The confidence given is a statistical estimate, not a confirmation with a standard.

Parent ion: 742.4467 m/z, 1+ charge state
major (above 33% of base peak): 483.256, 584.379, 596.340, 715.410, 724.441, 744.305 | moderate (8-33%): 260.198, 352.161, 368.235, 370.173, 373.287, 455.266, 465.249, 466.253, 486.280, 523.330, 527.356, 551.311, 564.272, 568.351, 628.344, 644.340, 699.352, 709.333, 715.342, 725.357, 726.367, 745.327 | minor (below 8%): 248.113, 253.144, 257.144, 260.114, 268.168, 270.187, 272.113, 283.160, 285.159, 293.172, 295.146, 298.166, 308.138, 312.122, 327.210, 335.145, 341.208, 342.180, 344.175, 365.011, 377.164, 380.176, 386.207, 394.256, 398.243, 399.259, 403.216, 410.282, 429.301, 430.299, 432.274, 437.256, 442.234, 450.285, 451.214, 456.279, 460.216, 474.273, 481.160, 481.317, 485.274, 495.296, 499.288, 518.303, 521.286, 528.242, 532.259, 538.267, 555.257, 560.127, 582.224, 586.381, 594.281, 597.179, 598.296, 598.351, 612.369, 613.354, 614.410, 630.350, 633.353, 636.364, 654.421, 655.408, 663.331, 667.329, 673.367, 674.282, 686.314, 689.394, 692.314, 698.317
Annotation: y2 +LK = 260.20, y3 +L = 373.29, y4 +G = 430.30, y5 +P = 527.36, y6 +G = 584.38, y7 +A = 655.41, b5 = 370.17, b6 +L = 483.26, b7 +L = 596.34, b4-H2O = 295.15, b5-H2O = 352.16, b6-H2O = 465.25, a5 = 342.18, a6 = 455.27, a7 = 568.35, parent-H2O = 724.44, internal-PGL = 268.17
Peptide: SAGPGLLK
Estimated confidence: 99%
Molecular formula: C33H59N9O10
Calculated monoisotopic mass: 741.4385 Da
Error: +1.3 ppm
Bonds covered: 7 of 7
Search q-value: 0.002
Protein's organism: Homo sapiens
Precursor neutral mass: 741.439 Da

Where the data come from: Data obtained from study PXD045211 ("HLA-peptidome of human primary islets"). The analysed material came from Homo sapiens. Sample preparation did not include digestion with a protease. Spectrometer: timsTOF SCP.